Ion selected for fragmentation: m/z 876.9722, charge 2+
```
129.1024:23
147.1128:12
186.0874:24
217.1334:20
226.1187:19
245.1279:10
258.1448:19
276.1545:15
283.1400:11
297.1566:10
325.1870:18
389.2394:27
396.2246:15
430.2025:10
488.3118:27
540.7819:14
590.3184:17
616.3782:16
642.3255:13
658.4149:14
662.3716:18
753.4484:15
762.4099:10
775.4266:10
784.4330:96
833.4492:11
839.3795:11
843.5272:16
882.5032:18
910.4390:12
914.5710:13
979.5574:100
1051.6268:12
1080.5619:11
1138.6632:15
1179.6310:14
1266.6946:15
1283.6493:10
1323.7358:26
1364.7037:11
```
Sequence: ANPFGGASHAK(cam)GIVLEK (confidence 75%); else something unlisted (confidence 25%)
Measured neutral mass: 1751.930 Da
Explained peaks:
- y1-H2O, 129.1024
- y1, 147.1128
- b2, 186.0874
- internal PF-CO, 217.1334
- internal PF, 245.1279
- y2-H2O, 258.1448
- y2, 276.1545
- b3, 283.1400
- y3, 389.2394
- b4, 430.2025
- y4, 488.3118
- y6, 658.4149
- y13^2, 662.3716
- y15-H2O^2, 775.4266
- y15^2, 784.4330
- b9, 839.3795
- y7, 843.5272
- y8, 914.5710
- y9, 1051.6268
- y10, 1138.6632
- y13, 1323.7358
- b14, 1364.7037

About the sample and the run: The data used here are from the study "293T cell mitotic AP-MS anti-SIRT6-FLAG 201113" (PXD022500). Species sampled: Homo sapiens. Recorded for this sample: strain: HEK293T; material: cells; treatment: paclitaxel (mitotic arrest); time: mitosis; medium: DMEM with 10% fetal bovine serum; extract: anti-FLAG immunoprecipitation, in-gel digest. For digestion, trypsin was used. Fragmentation: HCD; instrument: Q Exactive HF.